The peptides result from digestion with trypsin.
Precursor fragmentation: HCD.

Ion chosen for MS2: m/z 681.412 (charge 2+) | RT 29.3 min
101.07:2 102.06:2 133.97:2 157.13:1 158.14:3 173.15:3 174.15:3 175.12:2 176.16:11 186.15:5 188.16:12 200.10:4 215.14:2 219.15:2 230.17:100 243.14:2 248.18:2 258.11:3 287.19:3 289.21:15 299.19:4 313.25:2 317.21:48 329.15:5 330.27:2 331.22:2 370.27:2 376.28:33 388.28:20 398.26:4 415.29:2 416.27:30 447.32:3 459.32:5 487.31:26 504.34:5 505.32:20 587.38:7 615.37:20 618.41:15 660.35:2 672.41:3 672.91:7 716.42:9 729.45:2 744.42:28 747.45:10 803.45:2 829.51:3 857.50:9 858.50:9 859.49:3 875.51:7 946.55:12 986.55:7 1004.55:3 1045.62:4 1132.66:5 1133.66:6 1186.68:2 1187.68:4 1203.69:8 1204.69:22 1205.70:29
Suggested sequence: [TMT6plex]-SVAQEIEK[TMT6plex]
Match probability: 99%
Chemical formula: C54[13C]8H106N12[15N]2O19 | Monoisotopic mass: 1360.7968 Da | Share of listed intensity explained: 76% | Bonds covered: 7 of 7 | Neutral mass: 1360.809 Da | Residues whose order the peaks leave open: none
Fragment matches: 101.07 (Q immonium); 102.06 (E immonium); 200.10 (internal AQ); 215.14 (internal EI-CO); 230.17 (tag ion); 243.14 (internal EI); 258.11 (internal QE); 289.21 (a1); 317.21 (b1); 329.15 (internal AQE); 376.28 (y1); 388.28 (a2); 398.26 (b2-H2O); 416.27 (b2); 459.32 (a3); 487.31 (b3); 505.32 (y2); 587.38 (a4); 615.37 (b4); 618.41 (y3); 672.41 (prec-H2O^2); 672.91 (prec-NH3^2); 716.42 (a5); 729.45 (y4-H2O); 744.42 (b5); 747.45 (y4); 829.51 (a6); 857.50 (b6); 858.50 (b6 M+1); 875.51 (y5); 946.55 (y6); 986.55 (b7); 1045.62 (y7)